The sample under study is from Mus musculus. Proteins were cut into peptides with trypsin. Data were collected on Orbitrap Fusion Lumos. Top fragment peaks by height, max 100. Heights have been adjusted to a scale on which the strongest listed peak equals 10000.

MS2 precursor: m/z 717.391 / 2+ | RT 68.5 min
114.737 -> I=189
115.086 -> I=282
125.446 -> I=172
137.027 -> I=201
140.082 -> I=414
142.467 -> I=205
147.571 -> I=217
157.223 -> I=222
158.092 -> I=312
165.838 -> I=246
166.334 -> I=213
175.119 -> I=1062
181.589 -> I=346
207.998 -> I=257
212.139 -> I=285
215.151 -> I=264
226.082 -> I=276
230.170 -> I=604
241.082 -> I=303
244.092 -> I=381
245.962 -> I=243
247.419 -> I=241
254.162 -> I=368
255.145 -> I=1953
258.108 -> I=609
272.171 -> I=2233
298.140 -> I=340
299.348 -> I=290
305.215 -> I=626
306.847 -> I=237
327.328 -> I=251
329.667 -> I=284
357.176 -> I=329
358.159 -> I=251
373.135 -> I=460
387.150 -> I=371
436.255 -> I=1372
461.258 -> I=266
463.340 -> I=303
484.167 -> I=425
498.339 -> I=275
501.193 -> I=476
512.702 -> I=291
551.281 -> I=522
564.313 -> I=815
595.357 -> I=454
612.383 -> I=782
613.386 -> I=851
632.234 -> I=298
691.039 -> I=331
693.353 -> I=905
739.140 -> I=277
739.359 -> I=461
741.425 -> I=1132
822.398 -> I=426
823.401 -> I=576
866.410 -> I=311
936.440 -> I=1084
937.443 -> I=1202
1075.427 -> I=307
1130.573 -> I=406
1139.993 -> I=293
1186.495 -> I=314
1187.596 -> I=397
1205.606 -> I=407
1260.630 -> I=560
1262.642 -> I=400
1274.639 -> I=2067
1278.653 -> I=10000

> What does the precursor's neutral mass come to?
The value is 1432.767 Da, the product of (m/z − 1.00728) and 2.

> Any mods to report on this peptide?
Yes, it carries a TMTpro tag on the N-terminus.

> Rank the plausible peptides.
(tmtpro)-MQEENIIPR 0.99

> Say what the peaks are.
158.09 = y1-NH3; 175.12 = y1; 254.16 = y2-H2O; 255.15 = y2-NH3; 272.17 = y2; 305.22 = whole tag; 357.18 = int(ENI); 373.14 = int(EEN); 387.15 = int(QEE); 436.26 = b1; 498.34 = y4; 501.19 = int(QEEN); 564.31 = b2; 595.36 = y5-NH3; 612.38 = y5; 693.35 = b3; 741.43 = y6; 822.40 = b4; 936.44 = b5; 937.44 = b5+i

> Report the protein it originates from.
Leucine-rich PPR motif-containing protein, mitochondrial (Lrpprc, Q6PB66), residues 980 to 988.

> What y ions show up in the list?
y1, y2, y4, y5 and y6.

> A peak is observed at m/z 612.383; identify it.
m/z 612.383: y5, the last 5 residues (NIIPR), charge 1+.

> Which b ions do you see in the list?
b1, b2, b3, b4 and b5.